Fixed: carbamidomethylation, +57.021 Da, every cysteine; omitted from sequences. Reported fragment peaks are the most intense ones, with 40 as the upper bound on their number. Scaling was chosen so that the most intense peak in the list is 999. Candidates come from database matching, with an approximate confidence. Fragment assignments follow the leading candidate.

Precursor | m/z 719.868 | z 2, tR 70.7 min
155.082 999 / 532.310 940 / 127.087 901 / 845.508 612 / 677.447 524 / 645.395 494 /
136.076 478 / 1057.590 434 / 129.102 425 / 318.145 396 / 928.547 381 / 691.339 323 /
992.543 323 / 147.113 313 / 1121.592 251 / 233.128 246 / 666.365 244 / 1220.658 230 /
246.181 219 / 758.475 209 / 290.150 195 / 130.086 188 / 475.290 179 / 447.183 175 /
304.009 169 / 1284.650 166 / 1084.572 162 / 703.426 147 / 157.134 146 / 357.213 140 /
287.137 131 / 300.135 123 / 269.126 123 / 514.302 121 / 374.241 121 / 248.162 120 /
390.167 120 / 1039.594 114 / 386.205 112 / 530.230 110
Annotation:
| m/z | ion |
|---|---|
| 147.113 | y1 |
| 246.181 | y2 |
| 374.241 | y3 |
| 475.290 | y4 |
| 532.310 | y5 |
| 645.395 | y6 |
| 758.475 | y7 |
| 845.508 | y8 |
| 992.543 | y9 |
| 1121.592 | y10 |
| 1284.650 | y11 |
| 155.082 | b2 |
| 318.145 | b3 |
| 447.183 | b4 |
| 129.102 | y1-H2O |
| 130.086 | y1-NH3 |
| 357.213 | y3-NH3 |
| 514.302 | y5-H2O |
| 928.547 | y9-CH4SO |
| 1057.590 | y10-CH4SO |
| 1220.658 | y11-CH4SO |
| 300.135 | b3-H2O |
| 127.087 | a2 |
| 290.150 | a3 |
| 269.126 | int(GTQ-H2O) |
| 287.137 | int(GTQ) |
| 386.205 | int(GTQV) |
| 390.167 | int(PYE) |
| 136.076 | immonium Y |
Suggested sequence: GPYEM[Oxidation]SLIGTQVK (99%)
Modifications: oxidation on M5 | Matched intensity: 80% | Cleavages seen: 11 of 12 | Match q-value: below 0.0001 | Source protein: Membrane-bound hydrogenase 1 large subunit (hyaB, A0AAI8QGT9) | Location: 518-530

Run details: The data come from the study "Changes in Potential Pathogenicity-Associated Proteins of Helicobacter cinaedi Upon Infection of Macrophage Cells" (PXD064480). The sample originates from Helicobacter cinaedi CCUG 18818 = ATCC BAA-847. Bacterial cells lysed in SDS/urea, reduced with DTT, alkylated with iodoacetamide, trypsin digested, StageTip desalted; nanoLC on 50 cm C18 column, Q Exactive HF-X DDA top-15 HCD; Mascot and X! Tandem search. Experimental condition: strain: ATCC BAA-847. Enzyme used for proteolysis: trypsin.